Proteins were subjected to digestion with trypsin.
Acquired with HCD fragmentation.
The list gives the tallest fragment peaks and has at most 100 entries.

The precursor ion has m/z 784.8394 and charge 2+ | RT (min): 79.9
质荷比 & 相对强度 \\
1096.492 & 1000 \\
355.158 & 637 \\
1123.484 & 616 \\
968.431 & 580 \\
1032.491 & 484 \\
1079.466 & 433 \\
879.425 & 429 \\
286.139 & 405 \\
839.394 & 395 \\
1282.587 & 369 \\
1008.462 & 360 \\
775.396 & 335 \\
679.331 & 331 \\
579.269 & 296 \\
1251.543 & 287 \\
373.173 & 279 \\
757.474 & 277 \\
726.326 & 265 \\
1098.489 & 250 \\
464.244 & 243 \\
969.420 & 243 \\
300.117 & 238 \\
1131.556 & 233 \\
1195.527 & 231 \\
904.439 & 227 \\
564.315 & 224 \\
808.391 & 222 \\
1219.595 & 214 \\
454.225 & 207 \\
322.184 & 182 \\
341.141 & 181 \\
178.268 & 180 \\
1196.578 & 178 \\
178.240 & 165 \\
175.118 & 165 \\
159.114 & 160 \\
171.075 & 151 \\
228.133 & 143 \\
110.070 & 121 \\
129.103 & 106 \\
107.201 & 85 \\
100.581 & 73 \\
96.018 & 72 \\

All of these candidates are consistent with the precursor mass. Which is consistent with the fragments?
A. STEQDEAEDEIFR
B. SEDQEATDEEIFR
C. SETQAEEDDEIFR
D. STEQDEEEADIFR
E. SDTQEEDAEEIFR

Answer: A
Looking at matched b and y ions, we get 9 for A, 4 for B, 6 for C, 6 for D and 5 for E.

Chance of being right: 99%
Peaks accounted for: y1 at 175.12; y2 at 322.18; y4 at 564.32; y5 at 679.33; y6 at 808.39; y7 at 879.43; y8 at 1008.46; y9 at 1123.48; y10 at 1251.54; b2-H2O at 171.08; b3-H2O at 300.12